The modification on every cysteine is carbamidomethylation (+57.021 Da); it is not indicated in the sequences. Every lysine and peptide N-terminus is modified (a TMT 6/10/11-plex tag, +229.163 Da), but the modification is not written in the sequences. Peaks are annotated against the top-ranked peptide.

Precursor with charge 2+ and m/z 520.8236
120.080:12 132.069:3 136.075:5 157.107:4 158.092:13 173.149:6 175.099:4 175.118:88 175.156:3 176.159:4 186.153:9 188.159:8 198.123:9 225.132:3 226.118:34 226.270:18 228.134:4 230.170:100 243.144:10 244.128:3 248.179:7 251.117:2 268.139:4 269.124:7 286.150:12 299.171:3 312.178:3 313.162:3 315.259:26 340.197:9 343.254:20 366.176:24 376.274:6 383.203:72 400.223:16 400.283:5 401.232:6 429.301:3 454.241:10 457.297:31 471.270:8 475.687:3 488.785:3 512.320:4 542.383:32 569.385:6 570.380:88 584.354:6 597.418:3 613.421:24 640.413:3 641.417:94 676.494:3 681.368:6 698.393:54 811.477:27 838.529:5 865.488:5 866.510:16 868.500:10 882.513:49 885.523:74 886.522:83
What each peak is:
230.170  tag ion
641.417  b5
175.118  y1
570.380  b4
383.203  y3-NH3
698.393  y7
226.118  internal PQ
542.383  a4
457.297  b3
315.259  a1
613.421  a5
343.254  b1
158.092  y1-NH3
286.150  y2-NH3
454.241  y4-NH3
198.123  internal PQ-CO
471.270  y4
584.354  y5
681.368  y7-NH3
157.107  y1-H2O
228.134  internal GGL
429.301  a3
299.171  internal GGLA
Top candidate: LGGLAPQR
How sure: very strong, 99%
Modifications: only the fixed ones; Elemental formula: C43[13C]4H82N13[15N]O12; Monoisotopic mass: 1039.6341 Da; Precursor error: -1.4 ppm; Intensity explained: 61%; Species: Homo sapiens; Residues whose order the peaks leave open: P6-Q7

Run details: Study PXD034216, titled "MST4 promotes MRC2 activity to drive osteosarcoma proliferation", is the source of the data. The sample material stems from Homo sapiens. Conditions of this sample: strain: SaOS-2; material: osteosarcoma cells; tmt mix: MST4 overexpression and empty vector control, three replicates each. Digested with trypsin. Instrument and fragmentation method: Orbitrap Fusion, HCD.